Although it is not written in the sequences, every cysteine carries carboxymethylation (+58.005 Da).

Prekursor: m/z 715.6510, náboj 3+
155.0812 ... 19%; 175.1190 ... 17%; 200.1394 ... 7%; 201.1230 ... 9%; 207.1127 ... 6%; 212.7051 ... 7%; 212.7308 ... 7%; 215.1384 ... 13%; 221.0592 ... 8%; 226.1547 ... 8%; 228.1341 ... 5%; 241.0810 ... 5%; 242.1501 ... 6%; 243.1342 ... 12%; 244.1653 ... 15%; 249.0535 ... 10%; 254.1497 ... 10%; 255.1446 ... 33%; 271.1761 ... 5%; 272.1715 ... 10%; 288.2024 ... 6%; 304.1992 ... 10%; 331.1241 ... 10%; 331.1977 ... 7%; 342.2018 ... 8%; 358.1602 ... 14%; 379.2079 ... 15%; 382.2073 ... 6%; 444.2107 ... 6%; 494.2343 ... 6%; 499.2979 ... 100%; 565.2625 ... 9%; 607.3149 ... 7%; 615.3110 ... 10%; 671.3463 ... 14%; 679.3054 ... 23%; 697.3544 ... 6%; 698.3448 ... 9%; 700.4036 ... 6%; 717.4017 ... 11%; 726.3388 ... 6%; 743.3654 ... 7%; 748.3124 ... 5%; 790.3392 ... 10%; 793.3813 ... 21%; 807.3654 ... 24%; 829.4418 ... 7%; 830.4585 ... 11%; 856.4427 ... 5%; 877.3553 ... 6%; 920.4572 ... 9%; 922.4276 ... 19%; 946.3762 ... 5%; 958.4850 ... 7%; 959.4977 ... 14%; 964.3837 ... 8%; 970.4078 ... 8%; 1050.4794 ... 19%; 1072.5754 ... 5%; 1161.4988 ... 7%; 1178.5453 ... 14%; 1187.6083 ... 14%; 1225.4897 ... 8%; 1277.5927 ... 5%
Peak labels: 244.1653 is y2 | 331.1977 is y3 | 565.2625 is y5 | 679.3054 is y6 | 807.3654 is y7 | 920.4572 is y8 | 249.0535 is b2 | 748.3124 is b6 | 877.3553 is b7 | 964.3837 is b8 | 1225.4897 is b10 | 226.1547 is y2-H2O | 615.3110 is y6-CH4SO | 743.3654 is y7-CH4SO | 790.3392 is y7-NH3 | 946.3762 is b8-H2O | 221.0592 is a2
Rank 1: SCLKEEESFNIQNSM(ox)SPK, high
Molecular formula: C88H141N23O35S2 | Calculated mass: 2143.9402 Da | Mass error: -4.2 ppm | Explained intensity: 23% | Protein: Chondroitin sulfate proteoglycan 5 isoform 3 (CSPG5, A0A8J8XFY3) | Residues: 528-545 | Residues the ladder does not order: S1-C2, L3-E6, F9-N10, S14-M15, P17-K18

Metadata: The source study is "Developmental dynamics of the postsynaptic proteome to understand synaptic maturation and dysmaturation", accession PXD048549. The study covers Callithrix jacchus and Mus musculus. Recorded for this sample: health: normal; time: adult; extract: postsynaptic density fraction. For digestion, trypsin was used. Which instrument and fragmentation? Q Exactive HF-X and HCD.